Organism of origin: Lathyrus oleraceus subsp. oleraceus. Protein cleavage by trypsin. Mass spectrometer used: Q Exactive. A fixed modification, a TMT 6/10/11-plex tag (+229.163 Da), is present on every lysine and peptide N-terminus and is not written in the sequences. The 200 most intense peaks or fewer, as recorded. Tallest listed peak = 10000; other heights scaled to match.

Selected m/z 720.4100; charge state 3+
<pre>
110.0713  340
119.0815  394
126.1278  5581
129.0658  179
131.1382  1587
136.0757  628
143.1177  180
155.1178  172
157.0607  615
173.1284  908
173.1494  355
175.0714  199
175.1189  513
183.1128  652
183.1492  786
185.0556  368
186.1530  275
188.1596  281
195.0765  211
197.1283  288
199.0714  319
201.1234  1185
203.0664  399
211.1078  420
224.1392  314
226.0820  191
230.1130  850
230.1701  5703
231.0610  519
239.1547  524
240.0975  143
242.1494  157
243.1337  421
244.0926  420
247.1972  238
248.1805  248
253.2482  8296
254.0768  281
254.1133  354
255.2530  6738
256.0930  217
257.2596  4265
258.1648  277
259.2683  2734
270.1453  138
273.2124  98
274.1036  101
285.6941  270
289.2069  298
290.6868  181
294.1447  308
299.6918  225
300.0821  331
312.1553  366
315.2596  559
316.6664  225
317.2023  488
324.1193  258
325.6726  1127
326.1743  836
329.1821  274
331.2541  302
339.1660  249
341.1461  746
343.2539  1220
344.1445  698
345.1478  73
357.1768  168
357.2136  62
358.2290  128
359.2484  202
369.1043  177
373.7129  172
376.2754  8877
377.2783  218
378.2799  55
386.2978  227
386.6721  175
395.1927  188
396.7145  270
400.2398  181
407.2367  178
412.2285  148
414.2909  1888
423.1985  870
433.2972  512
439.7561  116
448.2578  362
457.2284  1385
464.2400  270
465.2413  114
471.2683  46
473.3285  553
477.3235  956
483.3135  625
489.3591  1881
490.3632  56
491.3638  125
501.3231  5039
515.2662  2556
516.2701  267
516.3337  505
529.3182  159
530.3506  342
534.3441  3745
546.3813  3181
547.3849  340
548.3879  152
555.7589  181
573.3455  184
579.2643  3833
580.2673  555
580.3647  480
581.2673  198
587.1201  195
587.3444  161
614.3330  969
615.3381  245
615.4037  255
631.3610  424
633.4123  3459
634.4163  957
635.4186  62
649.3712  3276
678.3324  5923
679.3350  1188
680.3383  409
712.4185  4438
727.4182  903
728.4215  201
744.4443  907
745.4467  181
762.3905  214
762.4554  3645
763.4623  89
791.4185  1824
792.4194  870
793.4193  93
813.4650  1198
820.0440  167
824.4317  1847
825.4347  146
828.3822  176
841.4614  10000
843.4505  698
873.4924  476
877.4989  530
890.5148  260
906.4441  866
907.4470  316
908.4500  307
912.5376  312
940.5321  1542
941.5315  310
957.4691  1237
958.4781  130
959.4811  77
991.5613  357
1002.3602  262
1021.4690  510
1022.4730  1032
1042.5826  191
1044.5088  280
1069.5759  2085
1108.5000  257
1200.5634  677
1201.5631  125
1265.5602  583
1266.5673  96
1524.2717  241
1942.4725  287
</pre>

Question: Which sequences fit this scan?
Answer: IASPNEVEVTQLDGTK, probability 0.90

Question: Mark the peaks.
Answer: 126.13 reporter, 131.14 reporter, 230.17 tag ion, 256.09 DGT-18 internal, 274.10 DGT internal, 315.26 a1, 329.18 VTQ internal, 341.15 PNE internal, 343.25 b1, 357.18 QLD internal, 359.25 y1-17, 376.28 y1, 377.28 y1 iso1, 378.28 y1 iso2, 386.30 a2, 414.29 b2, 457.23 EVEV internal, 473.33 a3, 477.32 y2, 483.31 b3-18, 501.32 b3, 516.33 y3-18, 534.34 y3, 580.36 b4-18, 631.36 y4-18, 649.37 y4, 712.42 b5, 744.44 y5-18, 745.45 y5-18 iso1, 762.46 y5, 763.46 y5 iso1, 813.47 a6, 824.43 b6-17, 825.43 b6-17 iso1, 841.46 b6, 873.49 y6-17, 890.51 y6, 912.54 a7, 940.53 b7, 941.53 b7 iso1, 991.56 y7, 1069.58 b8
Probably co-isolated: SM[Oxidation]DVLDDSSSLESGIK [z=3] - 464.24 b2, 489.36 y2, 546.38 y3, 579.26 b3, 633.41 y4, 678.33 b4, 791.42 b5, 906.44 b6, 1021.47 b7, 1108.50 b8